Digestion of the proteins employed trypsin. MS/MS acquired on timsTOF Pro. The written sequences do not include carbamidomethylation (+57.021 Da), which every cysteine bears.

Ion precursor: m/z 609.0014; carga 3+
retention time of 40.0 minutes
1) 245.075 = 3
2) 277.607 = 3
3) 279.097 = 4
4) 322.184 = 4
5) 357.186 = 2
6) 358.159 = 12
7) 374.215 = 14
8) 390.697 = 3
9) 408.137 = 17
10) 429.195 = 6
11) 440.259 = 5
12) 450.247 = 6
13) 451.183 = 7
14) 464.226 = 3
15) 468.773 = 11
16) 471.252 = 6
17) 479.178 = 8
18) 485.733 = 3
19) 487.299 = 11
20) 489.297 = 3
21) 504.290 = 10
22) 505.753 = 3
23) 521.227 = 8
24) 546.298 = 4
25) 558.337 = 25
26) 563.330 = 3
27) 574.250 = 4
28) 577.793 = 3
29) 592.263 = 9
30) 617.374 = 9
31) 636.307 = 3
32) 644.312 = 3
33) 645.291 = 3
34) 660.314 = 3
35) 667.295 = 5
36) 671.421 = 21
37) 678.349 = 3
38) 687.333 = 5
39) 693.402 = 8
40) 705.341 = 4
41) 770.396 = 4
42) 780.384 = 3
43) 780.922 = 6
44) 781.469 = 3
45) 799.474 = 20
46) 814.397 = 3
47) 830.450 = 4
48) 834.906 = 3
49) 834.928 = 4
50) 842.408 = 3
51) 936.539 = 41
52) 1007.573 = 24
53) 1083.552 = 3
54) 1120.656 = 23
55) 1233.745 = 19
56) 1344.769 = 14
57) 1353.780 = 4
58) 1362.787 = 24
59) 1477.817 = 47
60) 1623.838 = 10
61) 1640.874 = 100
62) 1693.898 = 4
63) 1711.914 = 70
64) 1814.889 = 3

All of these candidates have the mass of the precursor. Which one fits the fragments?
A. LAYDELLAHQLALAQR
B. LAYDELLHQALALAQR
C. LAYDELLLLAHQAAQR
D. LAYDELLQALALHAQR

Choose A, LAYDELLAHQLALAQR.

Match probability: 99%
Marked peaks:
* 1640.87 = y14
* 1711.91 = y15
* 1477.82 = y13
* 936.54 = y8
* 558.34 = y5
* 1362.79 = y12
* 1007.57 = y9
* 1120.66 = y10
* 671.42 = y6
* 799.47 = y7
* 1233.75 = y11
* 374.22 = y3
* 1344.77 = y12-H2O
* 358.16 = internal DEL
* 487.30 = y4
* 468.77 = y8 2+
* 504.29 = y9 2+
* 1623.84 = y14-NH3
* 617.37 = y11 2+
* 592.26 = b5
* 521.23 = internal YDEL
* 479.18 = internal AYDE
* 450.25 = internal LAHQ
* 687.33 = b6-H2O
* 279.10 = internal YD
* 705.34 = b6
* 574.25 = b5-H2O
* 1693.90 = y15-H2O
* 577.79 = b10 2+
* 245.08 = internal DE
* 357.19 = y3-NH3